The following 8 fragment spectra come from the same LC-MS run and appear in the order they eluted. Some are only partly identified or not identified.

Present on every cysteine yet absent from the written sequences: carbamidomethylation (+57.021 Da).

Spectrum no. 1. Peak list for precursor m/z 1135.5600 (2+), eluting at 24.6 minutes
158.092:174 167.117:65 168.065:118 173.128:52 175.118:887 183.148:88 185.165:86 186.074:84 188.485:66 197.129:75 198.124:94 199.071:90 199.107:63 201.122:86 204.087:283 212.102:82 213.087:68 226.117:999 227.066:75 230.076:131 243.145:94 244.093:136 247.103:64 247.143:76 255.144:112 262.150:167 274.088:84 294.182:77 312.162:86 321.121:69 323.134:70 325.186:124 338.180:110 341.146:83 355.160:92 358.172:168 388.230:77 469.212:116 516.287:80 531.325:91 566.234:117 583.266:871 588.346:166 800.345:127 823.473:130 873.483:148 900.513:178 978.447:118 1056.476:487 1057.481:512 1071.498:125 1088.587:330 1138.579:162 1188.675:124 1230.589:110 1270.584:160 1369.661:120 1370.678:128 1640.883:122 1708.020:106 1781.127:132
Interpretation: KGGDQTSLLVVDKETDNMYR picked at isotope +1 [fairly high, 90%]
Residues the ladder does not order: K1-G3, Q5-V10, V11-D12, K13-D16, N17-M18
Identified fragments: b3-NH3 226.117, y1 175.118, y4 583.266, y8 13C 1057.481, y8 1056.476, y1-NH3 158.092, b4 358.172, y10 1270.584, int DQ 244.093, int DN 230.076, y4-NH3 566.234, y2 338.180, b3 243.145, int SL 201.122, b4-NH3 341.146, int SL-CO 173.128

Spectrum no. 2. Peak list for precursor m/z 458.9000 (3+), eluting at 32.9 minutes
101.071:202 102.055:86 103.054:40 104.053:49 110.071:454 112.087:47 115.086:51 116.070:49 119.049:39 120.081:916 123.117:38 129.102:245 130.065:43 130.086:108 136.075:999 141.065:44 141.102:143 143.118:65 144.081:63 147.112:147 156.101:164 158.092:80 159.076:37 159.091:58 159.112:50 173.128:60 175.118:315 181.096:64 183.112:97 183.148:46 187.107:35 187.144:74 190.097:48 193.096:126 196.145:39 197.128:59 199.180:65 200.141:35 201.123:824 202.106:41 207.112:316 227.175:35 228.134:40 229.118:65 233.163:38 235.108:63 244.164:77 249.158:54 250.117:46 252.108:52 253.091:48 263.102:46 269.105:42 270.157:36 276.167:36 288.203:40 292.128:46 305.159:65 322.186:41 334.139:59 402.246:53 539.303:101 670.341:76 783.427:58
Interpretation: DIAYQ[Deamidated]LMHNIR [low, 50%] / DIAYQLMHNIR picked at isotope +1 [low, 45%]
Identified fragments for the first candidate: imm Y 136.075, a2 201.123, imm H 110.071, int AY-CO 207.112, y1 175.118, y4 539.303, y1-NH3 158.092, y5 670.341, b2 229.118, int AY 235.108, y6 783.427, y3 402.246, int HN 252.108, imm M 104.053, imm R-NH3 112.087, int MH 269.105, int NI 228.134, y2 288.203, y4^2 270.157

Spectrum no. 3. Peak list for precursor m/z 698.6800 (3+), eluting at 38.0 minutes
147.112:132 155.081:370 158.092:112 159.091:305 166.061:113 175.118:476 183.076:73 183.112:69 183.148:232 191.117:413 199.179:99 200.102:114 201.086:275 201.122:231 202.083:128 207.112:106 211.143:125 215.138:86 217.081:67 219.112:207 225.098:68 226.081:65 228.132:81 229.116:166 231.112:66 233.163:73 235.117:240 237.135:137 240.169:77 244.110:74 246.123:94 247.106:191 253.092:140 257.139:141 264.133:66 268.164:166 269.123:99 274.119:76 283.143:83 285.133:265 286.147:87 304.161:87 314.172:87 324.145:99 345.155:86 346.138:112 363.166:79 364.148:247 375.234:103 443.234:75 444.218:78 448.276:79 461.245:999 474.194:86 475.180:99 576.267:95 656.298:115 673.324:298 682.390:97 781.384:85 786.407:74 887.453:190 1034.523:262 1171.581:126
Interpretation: FAQ[Deamidated]YAEIVHFTLPDGTQR [medium, 80%] / FAQYAEIVHFTLPDGTQR picked at isotope +1 [very low, 20%]
Identified fragments for the first candidate: y4 461.245, y1 175.118, a2 191.117, y6 673.324, y9 1034.523, int AQ[Deamidated]Y 364.148, b2 219.112, y8 887.453, y10 1171.581, y6-NH3 656.298, y1-NH3 158.092, y5 576.267, y2-NH3 286.147, int AEI 314.172, y4-NH3 444.218, y4-H2O 443.234, y7 786.407

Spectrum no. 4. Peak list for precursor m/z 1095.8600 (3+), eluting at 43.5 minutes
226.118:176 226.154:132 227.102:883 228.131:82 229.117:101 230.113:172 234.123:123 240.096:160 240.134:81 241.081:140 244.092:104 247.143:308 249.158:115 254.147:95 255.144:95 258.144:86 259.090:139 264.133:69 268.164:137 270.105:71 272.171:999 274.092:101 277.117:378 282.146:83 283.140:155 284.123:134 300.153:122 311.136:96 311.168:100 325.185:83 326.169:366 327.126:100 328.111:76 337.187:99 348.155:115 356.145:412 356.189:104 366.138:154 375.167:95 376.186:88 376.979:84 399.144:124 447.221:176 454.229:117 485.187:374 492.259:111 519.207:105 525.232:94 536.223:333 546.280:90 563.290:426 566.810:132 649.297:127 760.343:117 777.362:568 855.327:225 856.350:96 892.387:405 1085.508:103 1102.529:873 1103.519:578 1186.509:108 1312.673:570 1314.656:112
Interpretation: VFEAVEQASNLTQAPEEEPIPLDQLGGSCR picked at isotope +1 [fairly high, 85%]
Residues the ladder does not order: V1-F2, E6-E18, P19-I20, P21-L22, G26-R30
Identified fragments: y10 1102.529, y12 1312.673, y7 777.362, int PEE 356.145, y8 892.387, int PEEE 485.187, int PLD 326.169, y5 536.223, b2 247.143, b4 447.221, y6 649.297, int EAV 300.153, y7-NH3 760.343, int PLDQ 454.229, int FEA 348.155, int QLGG 356.189, y10-NH3 1085.508, b5 546.280, b3 376.186, int EAV-H2O 282.146, int LGG 228.131

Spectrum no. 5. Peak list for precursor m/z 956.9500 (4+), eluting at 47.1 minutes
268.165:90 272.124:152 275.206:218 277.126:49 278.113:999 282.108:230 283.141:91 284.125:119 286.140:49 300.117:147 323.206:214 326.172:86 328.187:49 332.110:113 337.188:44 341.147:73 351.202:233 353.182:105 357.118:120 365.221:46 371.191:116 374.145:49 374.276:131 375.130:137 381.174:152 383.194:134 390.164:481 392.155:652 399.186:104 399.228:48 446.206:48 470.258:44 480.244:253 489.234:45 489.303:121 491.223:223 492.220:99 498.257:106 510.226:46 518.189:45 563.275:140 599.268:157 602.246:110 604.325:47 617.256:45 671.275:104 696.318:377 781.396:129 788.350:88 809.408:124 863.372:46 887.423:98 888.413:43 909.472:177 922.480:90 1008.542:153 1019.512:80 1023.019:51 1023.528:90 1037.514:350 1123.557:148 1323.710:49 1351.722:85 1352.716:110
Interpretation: NYNVPYEPDSVVMAEAPPGVETDLIDVGFTDDVKK picked at isotope +1 [fairly high, 90%]
Residues the ladder does not order: N1-Y2, P5-A16, P17-I25, G28-T30
Identified fragments: b2 278.113, b3 392.155, int PYE 390.164, int PPGVE 480.244, int PPGV 351.202, int PDS-H2O 282.108, b4 491.223, y2 275.206, y8 909.472, int PGVETD 599.268, y9 1008.542, int AEA 272.124, y10 1123.557, int PDS 300.117, b3-NH3 375.130, int PGVE 383.194, y3 374.276, y4 489.303, int TDD 332.110, int PYEPD 602.246, int PDSVV 498.257, int PDSV 399.186, y19^2 13C 1023.528, y19^2 1023.019, b3-H2O 374.145, int GVE 286.140, int IDV 328.187, y5 604.325, int VPYE 489.234

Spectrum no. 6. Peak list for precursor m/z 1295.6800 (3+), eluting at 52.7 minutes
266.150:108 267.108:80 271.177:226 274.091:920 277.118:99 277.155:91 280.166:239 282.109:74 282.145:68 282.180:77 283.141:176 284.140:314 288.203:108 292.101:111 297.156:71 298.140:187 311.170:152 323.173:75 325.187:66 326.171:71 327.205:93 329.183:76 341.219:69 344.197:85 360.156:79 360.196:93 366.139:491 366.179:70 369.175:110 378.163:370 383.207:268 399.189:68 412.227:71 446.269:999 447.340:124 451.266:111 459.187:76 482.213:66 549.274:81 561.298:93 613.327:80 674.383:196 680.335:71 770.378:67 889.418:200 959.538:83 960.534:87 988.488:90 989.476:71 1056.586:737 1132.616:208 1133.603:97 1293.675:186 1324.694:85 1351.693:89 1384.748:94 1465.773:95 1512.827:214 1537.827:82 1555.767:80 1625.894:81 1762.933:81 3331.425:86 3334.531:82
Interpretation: IKTEFLVQ[Deamidated]MQGVGNNNDGTLVLGATNIPWVLDSAIR [low, 45%] / IKTEFLVQMQGVGNNNDGTLVLGATNIPWVLDSAIR picked at isotope +1 [very low, 35%]
Identified fragments for the first candidate: y4 446.269, y9 1056.586, int TEF 378.163, int PWV 383.207, y2-NH3 271.177, y14 1512.827, y6 674.383, y2 288.203, y12 1384.748, y5 561.298, b8 960.534, y26-H2O^2 1324.694, y8 959.538, y15 1625.894, int VQ[Deamidated]M 360.156, y6-NH3^2 329.183, int VLGA 341.219, int NIP 325.187

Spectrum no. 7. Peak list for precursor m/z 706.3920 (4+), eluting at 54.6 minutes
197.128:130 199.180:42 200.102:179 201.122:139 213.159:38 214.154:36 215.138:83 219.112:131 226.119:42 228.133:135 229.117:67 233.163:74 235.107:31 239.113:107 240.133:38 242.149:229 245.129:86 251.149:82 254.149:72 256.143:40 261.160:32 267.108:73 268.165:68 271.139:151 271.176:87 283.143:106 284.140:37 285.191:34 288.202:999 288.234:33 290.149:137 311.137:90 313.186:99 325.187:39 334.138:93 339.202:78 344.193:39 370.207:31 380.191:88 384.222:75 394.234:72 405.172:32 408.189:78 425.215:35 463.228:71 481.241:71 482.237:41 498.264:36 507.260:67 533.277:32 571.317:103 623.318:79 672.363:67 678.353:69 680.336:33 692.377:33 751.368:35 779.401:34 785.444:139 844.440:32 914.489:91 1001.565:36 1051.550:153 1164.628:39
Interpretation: AAFYVAAQLLGAVAGAALLHEITPADIR [fairly high, 90%]
Residues the ladder does not order: A1-F3, Y4-A6, A7-L18, P24-D26, I27-R28
Identified fragments: y2 288.202, int VAA 242.149, int AGA 200.102, y9 1051.550, int AAQ 271.139, y7 785.444, b3 290.149, int GAV 228.133, y5 571.317, int AQL 313.186, y8 914.489, int LHE 380.191, y2-NH3 271.176, b6 623.318, y7-H2O^2 384.222, int AFYV 481.241, y6 672.363, y10 1164.628, int VAAQ 370.207

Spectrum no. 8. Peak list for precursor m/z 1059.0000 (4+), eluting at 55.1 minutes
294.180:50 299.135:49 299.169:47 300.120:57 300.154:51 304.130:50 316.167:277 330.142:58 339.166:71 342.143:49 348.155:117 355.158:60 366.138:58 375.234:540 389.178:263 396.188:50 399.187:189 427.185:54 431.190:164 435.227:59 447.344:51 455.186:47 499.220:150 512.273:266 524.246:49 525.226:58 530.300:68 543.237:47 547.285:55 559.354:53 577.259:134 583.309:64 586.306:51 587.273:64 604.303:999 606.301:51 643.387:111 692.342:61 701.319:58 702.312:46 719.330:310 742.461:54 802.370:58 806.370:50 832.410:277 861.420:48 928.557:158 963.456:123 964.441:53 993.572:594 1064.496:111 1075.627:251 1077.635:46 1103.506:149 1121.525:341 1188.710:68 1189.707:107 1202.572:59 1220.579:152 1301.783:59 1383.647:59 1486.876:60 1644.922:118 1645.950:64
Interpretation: MALFQTPSYTQ[Deamidated]PYQGSSVTLSTEAFLYVGTMLDGGDLSR [very low, 35%] / MALFQTPSYTQPYQ[Deamidated]GSSVTLSTEAFLYVGTMLDGGDLSR [very low, 30%] / MALFQTPSYTQPYQGSSVTLSTEAFLYVGTMLDGGDLSR picked at isotope +1 [very low, 20%]
Identified fragments for the first candidate: y6 604.303, y3 375.234, y11 1121.525, y7 719.330, b3 316.167, y8 832.410, int PYQ 389.178, y12 1220.579, y11-H2O 1103.506, y9 963.456, int PSY 348.155, y10 1064.496, y6-NH3 587.273, b6 692.342, y13 1383.647, y12-H2O 1202.572, int PSY-H2O 330.142, y7-H2O 701.319, y5 547.285, y18-NH3^2 964.441, y10-NH3^2 524.246, y7-NH3 702.312

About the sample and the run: The origin of the sample is Homo sapiens. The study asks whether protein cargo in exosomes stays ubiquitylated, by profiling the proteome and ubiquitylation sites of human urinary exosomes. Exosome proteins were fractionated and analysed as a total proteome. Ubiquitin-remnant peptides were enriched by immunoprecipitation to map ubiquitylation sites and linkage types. Sample conditions: material: urinary exosomes. Digestion: trypsin. Fragmented by HCD.